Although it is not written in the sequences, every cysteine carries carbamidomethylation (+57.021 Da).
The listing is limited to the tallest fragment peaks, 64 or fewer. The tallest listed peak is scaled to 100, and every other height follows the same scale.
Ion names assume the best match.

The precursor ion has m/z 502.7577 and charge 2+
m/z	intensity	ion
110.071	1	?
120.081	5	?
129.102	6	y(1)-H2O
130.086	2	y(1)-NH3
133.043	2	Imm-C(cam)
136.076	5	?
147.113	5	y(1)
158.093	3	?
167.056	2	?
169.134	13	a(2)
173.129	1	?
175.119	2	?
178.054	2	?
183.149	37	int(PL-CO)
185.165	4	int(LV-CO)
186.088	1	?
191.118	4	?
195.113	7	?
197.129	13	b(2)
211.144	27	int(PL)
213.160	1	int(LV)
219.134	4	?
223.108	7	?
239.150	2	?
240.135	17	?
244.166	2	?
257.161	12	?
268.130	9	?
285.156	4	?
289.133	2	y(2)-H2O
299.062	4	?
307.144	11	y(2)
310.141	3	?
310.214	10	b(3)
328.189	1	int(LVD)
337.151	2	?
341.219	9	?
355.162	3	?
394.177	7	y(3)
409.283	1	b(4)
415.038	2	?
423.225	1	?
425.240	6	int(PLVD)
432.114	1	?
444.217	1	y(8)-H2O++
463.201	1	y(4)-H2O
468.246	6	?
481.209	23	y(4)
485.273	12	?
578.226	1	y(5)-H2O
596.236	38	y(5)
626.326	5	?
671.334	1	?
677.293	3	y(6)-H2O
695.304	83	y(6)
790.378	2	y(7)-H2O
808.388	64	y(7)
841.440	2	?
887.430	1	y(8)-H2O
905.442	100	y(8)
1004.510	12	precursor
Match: VPLVDSSCK, 99%
Monoisotopic mass: 1003.5008 Da
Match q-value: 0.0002
Protein match: Melanoma-associated antigen B4 (Mageb4, A2A9R3)
Protein's organism: Mus musculus
Residues whose order the peaks leave open: none

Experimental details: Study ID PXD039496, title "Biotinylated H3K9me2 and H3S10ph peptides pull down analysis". Derived from Mus musculus. Mouse spermatogonial stem cells were differentiated in vitro for 48 h by co-culture with testicular somatic cells, and lysates were used for pull-down with biotinylated histone H3 peptides. Unmodified H3, H3K9me2 and H3S10ph peptide baits (three replicates each) were compared to identify modification-specific binding proteins. The peptides come from proteins digested with trypsin. Measured on Orbitrap Fusion Lumos. The software merged each recognised isotope cluster into one peak at charge 1.